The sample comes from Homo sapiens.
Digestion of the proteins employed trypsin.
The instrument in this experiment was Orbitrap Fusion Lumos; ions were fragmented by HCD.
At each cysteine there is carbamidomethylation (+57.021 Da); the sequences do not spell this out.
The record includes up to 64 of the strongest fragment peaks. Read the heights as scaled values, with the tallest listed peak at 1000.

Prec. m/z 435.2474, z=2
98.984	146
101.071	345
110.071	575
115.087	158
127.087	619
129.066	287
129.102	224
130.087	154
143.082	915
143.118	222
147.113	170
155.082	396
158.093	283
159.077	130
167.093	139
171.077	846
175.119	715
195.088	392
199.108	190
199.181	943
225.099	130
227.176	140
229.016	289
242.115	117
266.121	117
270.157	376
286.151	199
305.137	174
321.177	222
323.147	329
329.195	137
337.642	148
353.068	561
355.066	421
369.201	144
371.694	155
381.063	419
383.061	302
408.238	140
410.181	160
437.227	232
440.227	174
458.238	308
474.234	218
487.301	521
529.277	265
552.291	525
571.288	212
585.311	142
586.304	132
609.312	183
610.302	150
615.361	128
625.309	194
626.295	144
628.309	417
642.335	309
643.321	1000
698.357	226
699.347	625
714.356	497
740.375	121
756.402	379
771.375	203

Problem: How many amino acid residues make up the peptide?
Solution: It has 8 residues.

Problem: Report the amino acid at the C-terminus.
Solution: K, lysine.

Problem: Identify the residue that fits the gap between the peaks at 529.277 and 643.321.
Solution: Gap: 114.044 | Match: asparagine (N) | Residue mass: 114.043

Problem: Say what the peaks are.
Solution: 147.113: y1 | 321.177: y3 | 458.238: y4 | 529.277: y5 | 643.321: y6 | 756.402: y7 | 227.176: b2 | 129.102: y1-H2O | 130.087: y1-NH3 | 440.227: y4-H2O | 625.309: y6-H2O | 626.295: y6-NH3 | 199.181: a2 | 323.147: internal-NAH | 410.181: internal-NAHS | 110.071: imm(H)

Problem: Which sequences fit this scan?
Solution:
* LLNAHSSK, 99%